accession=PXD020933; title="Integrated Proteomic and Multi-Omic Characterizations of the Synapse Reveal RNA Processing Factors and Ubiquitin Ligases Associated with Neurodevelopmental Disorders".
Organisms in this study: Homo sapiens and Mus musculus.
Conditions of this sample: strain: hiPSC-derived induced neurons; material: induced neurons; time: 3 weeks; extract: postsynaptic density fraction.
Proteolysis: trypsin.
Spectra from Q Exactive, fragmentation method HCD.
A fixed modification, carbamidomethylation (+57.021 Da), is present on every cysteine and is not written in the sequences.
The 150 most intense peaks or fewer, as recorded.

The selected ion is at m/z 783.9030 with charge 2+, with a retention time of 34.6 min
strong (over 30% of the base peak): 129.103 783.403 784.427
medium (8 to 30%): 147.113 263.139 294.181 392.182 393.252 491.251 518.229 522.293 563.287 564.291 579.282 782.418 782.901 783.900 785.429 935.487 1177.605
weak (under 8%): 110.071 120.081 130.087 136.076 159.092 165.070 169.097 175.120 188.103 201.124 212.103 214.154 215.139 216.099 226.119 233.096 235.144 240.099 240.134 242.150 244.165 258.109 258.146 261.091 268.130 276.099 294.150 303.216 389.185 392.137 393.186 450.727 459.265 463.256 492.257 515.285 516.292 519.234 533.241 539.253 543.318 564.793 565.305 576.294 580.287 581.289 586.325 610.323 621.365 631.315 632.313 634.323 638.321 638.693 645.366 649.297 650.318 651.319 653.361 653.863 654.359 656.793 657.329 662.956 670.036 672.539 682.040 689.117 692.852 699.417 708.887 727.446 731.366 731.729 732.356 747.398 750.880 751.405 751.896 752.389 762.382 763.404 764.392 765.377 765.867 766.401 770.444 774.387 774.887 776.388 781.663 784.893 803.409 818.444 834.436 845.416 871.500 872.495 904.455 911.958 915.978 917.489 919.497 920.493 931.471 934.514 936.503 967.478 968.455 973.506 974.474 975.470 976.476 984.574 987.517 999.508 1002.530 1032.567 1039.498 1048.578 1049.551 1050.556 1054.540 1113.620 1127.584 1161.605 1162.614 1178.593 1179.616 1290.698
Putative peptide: M[+15.9949]QKEVTALAPSTM[+15.9949]K (confidence 0.90)
Calculated monoisotopic mass: 1565.7793 Da; Precursor error: +7.7 ppm; Explained intensity: 18%; Precursor neutral mass: 1565.791 Da
Peak assignments: y1-H2O+ (129.103), y5+ (579.282), prec++ (783.900), y9+ (935.487), y1+ (147.113), y6+ (650.318), y5-CH4SO+ (515.285), y5+ isotope (580.287), y7+ (763.404), y8+ (834.436), prec-CH4SO++ (751.896), prec-H2O++ (774.887), y1-NH3+ (130.087), y6+ isotope (651.319), b8-NH3++ (450.727), b2-CH4SO+ (212.103), b2+ (276.099), y2+ (294.150), y8-CH4SO+ (770.444), y6-CH4SO+ (586.325), b4+ (533.241), y5-CH4SO+ isotope (516.292), y5+ 2nd isotope (581.289)